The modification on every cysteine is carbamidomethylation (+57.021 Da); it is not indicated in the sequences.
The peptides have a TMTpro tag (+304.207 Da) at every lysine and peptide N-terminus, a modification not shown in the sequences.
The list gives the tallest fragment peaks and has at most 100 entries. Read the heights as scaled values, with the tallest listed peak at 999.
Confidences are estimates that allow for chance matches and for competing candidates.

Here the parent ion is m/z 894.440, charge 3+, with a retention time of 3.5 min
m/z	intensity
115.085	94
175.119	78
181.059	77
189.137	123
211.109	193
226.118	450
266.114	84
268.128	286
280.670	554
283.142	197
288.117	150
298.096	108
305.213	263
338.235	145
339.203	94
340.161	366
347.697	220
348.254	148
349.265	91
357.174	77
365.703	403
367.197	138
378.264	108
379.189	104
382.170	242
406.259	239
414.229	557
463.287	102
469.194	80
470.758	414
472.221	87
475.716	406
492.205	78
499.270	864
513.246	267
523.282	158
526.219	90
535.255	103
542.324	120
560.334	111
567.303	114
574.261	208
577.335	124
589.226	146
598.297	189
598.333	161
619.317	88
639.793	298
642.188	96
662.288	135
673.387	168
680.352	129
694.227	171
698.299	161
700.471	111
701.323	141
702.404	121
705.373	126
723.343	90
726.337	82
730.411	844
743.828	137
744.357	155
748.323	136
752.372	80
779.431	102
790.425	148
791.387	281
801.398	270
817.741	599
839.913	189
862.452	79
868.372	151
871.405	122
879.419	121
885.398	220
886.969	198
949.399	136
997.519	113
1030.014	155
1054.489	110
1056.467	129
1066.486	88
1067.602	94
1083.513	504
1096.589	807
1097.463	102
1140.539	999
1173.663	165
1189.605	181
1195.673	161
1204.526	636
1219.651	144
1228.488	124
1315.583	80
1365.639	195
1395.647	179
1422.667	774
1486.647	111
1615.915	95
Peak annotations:
| m/z | ion |
|---|---|
| 175.119 | y1 |
| 662.288 | y6 |
| 382.170 | y7^2 |
| 949.399 | y9 |
| 574.261 | y11^2 |
| 1204.526 | y12 |
| 1486.647 | y15 |
| 743.828 | y15^2 |
| 871.405 | y18^2 |
| 406.259 | b1 |
| 463.287 | b2 |
| 560.334 | b3 |
| 673.387 | b4 |
| 730.411 | b5 |
| 997.519 | b8 |
| 1096.589 | b9 |
| 1195.673 | b10 |
| 885.398 | y9-CH4SO |
| 1365.639 | y14-CH4SO |
| 542.324 | b3-H2O |
| 378.264 | a1 |
| 702.404 | a5 |
| 268.128 | internal-GPP(ox) |
| 288.117 | internal-TGE |
| 340.161 | internal-GPQG |
| 367.197 | internal-PP(ox)GV |
| 523.282 | internal-PP(ox)GVVG |
| 305.213 | cleaved tag |
Peptide: TGPP(ox)GPP(ox)GVVGPQGPTGETGPM(ox)GER (0.60); alternatively TGPP(ox)GPP(ox)GVVGPQGPTGETGP(ox)MGER (0.15); alternatively other (0.25)
Observed mass: 2680.298 Da

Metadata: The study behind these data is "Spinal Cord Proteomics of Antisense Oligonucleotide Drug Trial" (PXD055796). Sampled organism(s): Homo sapiens. Sample details: run type: fraction series; material: spinal cord tissue; extract: high-pH reversed-phase peptide fraction; fraction: 55. Digest: trypsin. Instrument used: Orbitrap Astral. Fragmentation used: HCD.